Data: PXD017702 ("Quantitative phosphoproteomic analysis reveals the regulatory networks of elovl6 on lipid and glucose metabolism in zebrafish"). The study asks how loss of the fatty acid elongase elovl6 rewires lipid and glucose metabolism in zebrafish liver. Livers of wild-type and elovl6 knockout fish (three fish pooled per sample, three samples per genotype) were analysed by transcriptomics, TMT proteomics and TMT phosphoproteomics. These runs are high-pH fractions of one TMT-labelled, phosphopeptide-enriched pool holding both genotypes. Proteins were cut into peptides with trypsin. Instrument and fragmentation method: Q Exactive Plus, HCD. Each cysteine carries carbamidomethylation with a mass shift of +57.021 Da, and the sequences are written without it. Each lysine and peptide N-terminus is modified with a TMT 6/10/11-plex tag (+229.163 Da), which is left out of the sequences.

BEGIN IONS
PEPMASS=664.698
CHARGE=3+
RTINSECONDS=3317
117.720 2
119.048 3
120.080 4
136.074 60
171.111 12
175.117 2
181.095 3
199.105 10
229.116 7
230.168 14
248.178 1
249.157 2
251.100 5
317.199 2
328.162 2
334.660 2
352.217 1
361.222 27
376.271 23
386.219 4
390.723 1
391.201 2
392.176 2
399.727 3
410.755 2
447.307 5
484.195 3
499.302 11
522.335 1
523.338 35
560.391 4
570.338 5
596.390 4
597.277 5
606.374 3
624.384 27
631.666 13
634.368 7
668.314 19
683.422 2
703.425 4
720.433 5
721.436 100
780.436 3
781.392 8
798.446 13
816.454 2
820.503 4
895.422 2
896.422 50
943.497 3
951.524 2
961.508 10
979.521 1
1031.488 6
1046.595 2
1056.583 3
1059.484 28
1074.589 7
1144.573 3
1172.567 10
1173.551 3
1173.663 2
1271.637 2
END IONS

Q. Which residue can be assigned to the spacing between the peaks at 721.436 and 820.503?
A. The spacing of 99.067 matches valine (V), whose residue mass is 99.068.

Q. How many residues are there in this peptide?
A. It has 13 residues.

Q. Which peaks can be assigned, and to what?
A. 120.08 immonium F | 136.07 immonium Y | 171.11 internal PT-CO | 181.10 internal PT-H2O | 199.11 internal PT | 229.12 internal LD | 230.17 tag ion | 317.20 b1 | 352.22 y4-H2O²⁺ | 361.22 y4²⁺ | 376.27 y1 | 386.22 b2-H3PO4 | 392.18 internal LDY | 410.76 y5²⁺ | 484.20 b2 | 499.30 b3-H3PO4 | 523.34 y2 | 570.34 b4-H3PO4 | 597.28 b3 | 606.37 y3-H2O | 624.38 y3 | 668.31 b4 | 683.42 b5-H3PO4 | 703.43 y4-H2O | 721.44 y4 | 781.39 b5 | 798.45 b6-H3PO4 | 820.50 y5 | 896.42 b6 | 961.51 b7-H3PO4 | 1031.49 a7 | 1059.48 b7 | 1074.59 b8-H3PO4 | 1144.57 a8 | 1172.57 b8 | 1173.66 b9-H3PO4 | 1271.64 b9

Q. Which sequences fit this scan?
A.
1) SS[Phospho]LALDYLVPTFK - secure, 99%

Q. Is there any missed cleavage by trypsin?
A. Missed cleavages: none.